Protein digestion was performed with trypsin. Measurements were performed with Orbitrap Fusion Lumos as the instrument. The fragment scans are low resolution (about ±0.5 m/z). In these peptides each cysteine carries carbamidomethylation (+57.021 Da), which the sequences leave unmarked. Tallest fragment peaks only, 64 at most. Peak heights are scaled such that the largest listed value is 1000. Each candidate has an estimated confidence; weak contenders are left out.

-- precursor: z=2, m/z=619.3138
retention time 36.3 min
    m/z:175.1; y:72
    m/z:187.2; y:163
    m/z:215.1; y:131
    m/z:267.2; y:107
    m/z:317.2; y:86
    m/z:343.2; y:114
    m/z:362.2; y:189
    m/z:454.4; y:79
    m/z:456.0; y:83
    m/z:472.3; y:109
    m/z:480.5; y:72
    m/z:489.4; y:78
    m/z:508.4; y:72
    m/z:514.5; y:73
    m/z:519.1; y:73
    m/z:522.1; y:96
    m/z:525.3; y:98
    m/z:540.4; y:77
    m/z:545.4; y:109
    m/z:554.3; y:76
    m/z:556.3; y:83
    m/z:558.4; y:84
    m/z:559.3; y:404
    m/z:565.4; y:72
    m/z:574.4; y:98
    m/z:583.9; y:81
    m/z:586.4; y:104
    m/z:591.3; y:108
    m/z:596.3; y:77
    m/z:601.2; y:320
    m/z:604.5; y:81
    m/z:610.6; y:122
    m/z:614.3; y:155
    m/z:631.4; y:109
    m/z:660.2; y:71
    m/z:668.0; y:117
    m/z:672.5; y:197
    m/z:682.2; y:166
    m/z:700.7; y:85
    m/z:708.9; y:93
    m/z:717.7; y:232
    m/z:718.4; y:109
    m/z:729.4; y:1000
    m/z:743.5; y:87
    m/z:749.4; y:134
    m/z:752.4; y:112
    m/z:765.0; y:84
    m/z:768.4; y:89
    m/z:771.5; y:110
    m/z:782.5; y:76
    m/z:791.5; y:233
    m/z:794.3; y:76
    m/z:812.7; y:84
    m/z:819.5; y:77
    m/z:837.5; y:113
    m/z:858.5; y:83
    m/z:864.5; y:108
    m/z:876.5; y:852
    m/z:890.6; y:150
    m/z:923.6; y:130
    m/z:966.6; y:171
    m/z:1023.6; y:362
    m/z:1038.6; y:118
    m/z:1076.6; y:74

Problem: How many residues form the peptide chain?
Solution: Peptide length = 11 residues.

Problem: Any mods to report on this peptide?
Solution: No, nothing to report.

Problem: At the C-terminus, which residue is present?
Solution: R, arginine.

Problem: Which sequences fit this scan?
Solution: DVFFGLSEPAR 99%

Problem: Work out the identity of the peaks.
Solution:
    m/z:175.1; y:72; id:y1
    m/z:187.2; y:163; id:a2
    m/z:215.1; y:131; id:b2
    m/z:267.2; y:107; id:unknown
    m/z:317.2; y:86; id:unknown
    m/z:343.2; y:114; id:y3
    m/z:362.2; y:189; id:b3
    m/z:454.4; y:79; id:y4-H2O
    m/z:456.0; y:83; id:unknown
    m/z:472.3; y:109; id:y4
    m/z:480.5; y:72; id:unknown
    m/z:489.4; y:78; id:unknown
    m/z:508.4; y:72; id:unknown
    m/z:514.5; y:73; id:unknown
    m/z:519.1; y:73; id:unknown
    m/z:522.1; y:96; id:unknown
    m/z:525.3; y:98; id:unknown
    m/z:540.4; y:77; id:unknown
    m/z:545.4; y:109; id:unknown
    m/z:554.3; y:76; id:unknown
    m/z:556.3; y:83; id:unknown
    m/z:558.4; y:84; id:unknown
    m/z:559.3; y:404; id:y5
    m/z:565.4; y:72; id:unknown
    m/z:574.4; y:98; id:unknown
    m/z:583.9; y:81; id:unknown
    m/z:586.4; y:104; id:unknown
    m/z:591.3; y:108; id:unknown
    m/z:596.3; y:77; id:unknown
    m/z:601.2; y:320; id:unknown
    m/z:604.5; y:81; id:unknown
    m/z:610.6; y:122; id:prec-H2O(2+)
    m/z:614.3; y:155; id:unknown
    m/z:631.4; y:109; id:unknown
    m/z:660.2; y:71; id:unknown
    m/z:668.0; y:117; id:unknown
    m/z:672.5; y:197; id:y6
    m/z:682.2; y:166; id:unknown
    m/z:700.7; y:85; id:unknown
    m/z:708.9; y:93; id:unknown
    m/z:717.7; y:232; id:unknown
    m/z:718.4; y:109; id:unknown
    m/z:729.4; y:1000; id:y7
    m/z:743.5; y:87; id:unknown
    m/z:749.4; y:134; id:unknown
    m/z:752.4; y:112; id:unknown
    m/z:765.0; y:84; id:unknown
    m/z:768.4; y:89; id:unknown
    m/z:771.5; y:110; id:unknown
    m/z:782.5; y:76; id:unknown
    m/z:791.5; y:233; id:unknown
    m/z:794.3; y:76; id:unknown
    m/z:812.7; y:84; id:unknown
    m/z:819.5; y:77; id:unknown
    m/z:837.5; y:113; id:unknown
    m/z:858.5; y:83; id:y8-H2O
    m/z:864.5; y:108; id:unknown
    m/z:876.5; y:852; id:y8
    m/z:890.6; y:150; id:unknown
    m/z:923.6; y:130; id:unknown
    m/z:966.6; y:171; id:unknown
    m/z:1023.6; y:362; id:y9
    m/z:1038.6; y:118; id:unknown
    m/z:1076.6; y:74; id:unknown

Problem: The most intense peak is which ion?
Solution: m/z 729.4 = y7; the last 7 residues (GLSEPAR), charge 1+.

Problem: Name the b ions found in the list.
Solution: b2 and b3.

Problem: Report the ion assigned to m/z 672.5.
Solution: m/z 672.5 is y6: the last 6 residues (LSEPAR), charge 1+.